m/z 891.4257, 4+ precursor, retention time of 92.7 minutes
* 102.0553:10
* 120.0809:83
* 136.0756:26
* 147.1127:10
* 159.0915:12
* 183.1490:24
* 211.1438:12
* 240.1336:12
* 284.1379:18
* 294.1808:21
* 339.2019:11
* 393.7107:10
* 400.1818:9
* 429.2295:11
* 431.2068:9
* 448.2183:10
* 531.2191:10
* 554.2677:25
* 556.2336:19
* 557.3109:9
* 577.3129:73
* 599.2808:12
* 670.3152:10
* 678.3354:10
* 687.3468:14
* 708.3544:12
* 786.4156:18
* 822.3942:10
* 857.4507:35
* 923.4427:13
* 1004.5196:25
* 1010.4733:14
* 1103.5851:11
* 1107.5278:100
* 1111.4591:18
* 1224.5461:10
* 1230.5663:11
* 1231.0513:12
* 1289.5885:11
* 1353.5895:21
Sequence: IGYNPAAVAFVPISGWHGDNM[+15.9949]LEPSTNMPWFK [fairly high, 90%]
Chemical formula: C165H236N40O45S2
Monoisotopic mass: 3561.6850 Da
Explained intensity: 86%
Backbone bonds with an ion: 14 of 31
Taxon: Drosophila melanogaster
Observed mass: 3561.674 Da
Order not shown by the fragments: I1-N4, P5-A7, P12-E23, P29-W30
Annotated peaks: E immonium at 102.0553; F immonium at 120.0809; Y immonium at 136.0756; y1 at 147.1127; W immonium at 159.0915; internal-PI-CO at 183.1490; internal-PI at 211.1438; internal-PAA at 240.1336; internal-PW at 284.1379; y2 at 294.1808; internal-PAAV at 339.2019; internal-PSTN at 400.1818; internal-PWF at 431.2068; b4 at 448.2183; internal-PSTNM at 531.2191; y9^2+ at 554.2677; internal-PAAVAF at 557.3109; y4 at 577.3129; b6-NH3 at 599.2808; b7-NH3 at 670.3152; internal-PISGWH at 678.3354; b7 at 687.3468; y5 at 708.3544; b8 at 786.4156; y6 at 822.3942; b9 at 857.4507; y7 at 923.4427; b10 at 1004.5196; y8 at 1010.4733; b11 at 1103.5851; y9 at 1107.5278; y21^2+ at 1230.5663

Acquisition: organism=Drosophila melanogaster. Protein cleavage by trypsin. Spectra were acquired by HCD fragmentation; the instrument was Q Exactive.